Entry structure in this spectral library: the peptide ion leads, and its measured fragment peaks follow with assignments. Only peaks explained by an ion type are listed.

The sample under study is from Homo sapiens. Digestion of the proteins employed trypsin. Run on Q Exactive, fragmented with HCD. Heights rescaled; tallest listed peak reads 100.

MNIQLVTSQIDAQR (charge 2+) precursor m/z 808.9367
175.12	15	y1
200.14	5	int. NI-CO
228.14	5	int. NI
229.07	5	b2-NH3
242.15	24	int. IQ
246.09	89	b2
355.24	7	int. IQL
359.18	31	b3
374.22	24	y3
470.21	9	b4-NH3
487.24	18	b4
489.25	16	y4
572.33	5	a5
583.30	10	b5-NH3
600.33	10	b5
602.33	12	y5
682.37	7	b6-NH3
730.40	14	y6
817.43	32	y7
918.47	100	y8
1017.54	85	y9
1130.63	59	y10
1241.65	9	y11-NH3
1258.70	33	y11
1371.77	8	y12
Confidence: very high, 99%